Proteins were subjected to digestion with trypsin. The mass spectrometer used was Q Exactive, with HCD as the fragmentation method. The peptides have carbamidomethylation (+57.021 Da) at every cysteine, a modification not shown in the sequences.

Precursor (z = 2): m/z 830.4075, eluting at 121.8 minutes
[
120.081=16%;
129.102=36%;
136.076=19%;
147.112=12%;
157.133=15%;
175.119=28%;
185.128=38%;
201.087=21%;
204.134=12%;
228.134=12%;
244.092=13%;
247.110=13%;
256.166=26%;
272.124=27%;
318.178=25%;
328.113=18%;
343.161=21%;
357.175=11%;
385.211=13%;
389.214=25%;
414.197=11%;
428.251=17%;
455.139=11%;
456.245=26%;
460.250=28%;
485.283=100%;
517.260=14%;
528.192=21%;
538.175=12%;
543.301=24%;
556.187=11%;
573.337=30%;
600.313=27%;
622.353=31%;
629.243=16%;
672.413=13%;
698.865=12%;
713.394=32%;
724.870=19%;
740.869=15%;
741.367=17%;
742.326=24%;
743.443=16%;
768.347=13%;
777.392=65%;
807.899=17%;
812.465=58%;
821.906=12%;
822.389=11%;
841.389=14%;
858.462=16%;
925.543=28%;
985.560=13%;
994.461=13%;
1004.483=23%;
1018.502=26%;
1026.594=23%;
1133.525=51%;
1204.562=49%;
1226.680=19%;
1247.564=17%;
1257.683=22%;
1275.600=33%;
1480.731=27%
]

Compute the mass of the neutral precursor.
With 1.00728 as the proton mass, (m/z − 1.00728) × 2 = 1658.800 Da.

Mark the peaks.
147.11: y1 +K, 204.13: y2 +G, 318.18: y4 +GG, 389.21: y5 +A, 460.25: y6 +A, 573.34: y7 +L, 743.44: y9 +AV, 858.46: y10 +D, 1018.50: y11 +C, 1133.53: y12 +D, 1204.56: y13 +A, 1275.60: y14 +A, 185.13: b2 +LA, 256.17: b3 +A, 385.21: b4 +E, 456.25: b5 +A, 129.10: y1-H2O, 157.13: a2, 428.25: a5, 272.12: int(AAE), 343.16: int(AAEA)

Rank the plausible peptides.
LAAEAADCDAVLAAGGGK
Assignment confidence: 99%